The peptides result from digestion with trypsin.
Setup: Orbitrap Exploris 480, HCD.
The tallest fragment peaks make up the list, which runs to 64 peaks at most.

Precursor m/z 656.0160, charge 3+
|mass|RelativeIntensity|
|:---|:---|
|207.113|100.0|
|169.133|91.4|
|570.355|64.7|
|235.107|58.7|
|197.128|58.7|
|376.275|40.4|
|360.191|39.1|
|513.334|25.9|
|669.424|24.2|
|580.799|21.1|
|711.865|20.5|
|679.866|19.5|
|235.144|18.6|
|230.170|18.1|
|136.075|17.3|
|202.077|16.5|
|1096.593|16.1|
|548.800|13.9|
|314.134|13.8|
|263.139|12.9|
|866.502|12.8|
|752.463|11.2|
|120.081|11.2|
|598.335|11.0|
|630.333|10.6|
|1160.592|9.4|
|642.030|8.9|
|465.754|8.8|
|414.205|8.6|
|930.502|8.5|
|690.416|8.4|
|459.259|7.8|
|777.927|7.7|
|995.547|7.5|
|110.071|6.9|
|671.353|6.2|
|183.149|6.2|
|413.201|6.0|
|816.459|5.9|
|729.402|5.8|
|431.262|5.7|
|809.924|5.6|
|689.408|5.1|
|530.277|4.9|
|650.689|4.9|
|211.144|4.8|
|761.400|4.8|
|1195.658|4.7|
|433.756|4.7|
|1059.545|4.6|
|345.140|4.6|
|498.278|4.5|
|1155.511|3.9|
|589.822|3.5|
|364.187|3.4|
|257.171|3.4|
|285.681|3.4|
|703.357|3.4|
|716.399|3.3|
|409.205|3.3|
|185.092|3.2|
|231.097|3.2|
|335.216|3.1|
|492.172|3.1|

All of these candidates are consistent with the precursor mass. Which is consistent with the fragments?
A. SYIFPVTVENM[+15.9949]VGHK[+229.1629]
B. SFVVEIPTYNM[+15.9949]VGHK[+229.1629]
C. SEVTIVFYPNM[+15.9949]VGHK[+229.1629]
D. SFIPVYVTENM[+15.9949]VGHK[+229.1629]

D - SFIPVYVTENM[+15.9949]VGHK[+229.1629]. Number of matched b and y ions: 15 for A, 11 for B, 11 for C and 19 for D.

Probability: 0.99
Peak annotations: 110.07 -> imm(H); 120.08 -> imm(F); 136.08 -> imm(Y); 169.13 -> internal PV-CO; 183.15 -> internal IP-CO; 197.13 -> internal PV; 207.11 -> a2; 211.14 -> internal IP; 230.17 -> whole tag; 231.10 -> internal TE; 235.11 -> b2; 235.14 -> internal VY-CO; 257.17 -> y2^2; 263.14 -> internal VY; 285.68 -> y3^2; 335.22 -> y4^2; 345.14 -> internal TEN; 360.19 -> internal PVY; 364.19 -> internal YVT; 376.28 -> y1; 433.76 -> y6-CH4SO^2; 459.26 -> internal PVYV; 465.75 -> y6^2; 492.17 -> internal TENM[+15.9949]; 498.28 -> y7-CH4SO^2; 513.33 -> y2; 530.28 -> y7^2; 548.80 -> y8-CH4SO^2; 570.36 -> y3; 580.80 -> y8^2; 598.34 -> y9-CH4SO^2; 630.33 -> y9^2; 669.42 -> y4; 679.87 -> y10-CH4SO^2; 703.36 -> y10-NH3^2; 711.87 -> y10^2; 729.40 -> y11-CH4SO^2; 752.46 -> y5-CH4SO; 761.40 -> y11^2; 777.93 -> y12-CH4SO^2; 809.92 -> y12^2; 816.46 -> y5; 866.50 -> y6-CH4SO; 930.50 -> y6; 995.55 -> y7-CH4SO; 1059.55 -> y7; 1096.59 -> y8-CH4SO; 1160.59 -> y8; 1195.66 -> y9-CH4SO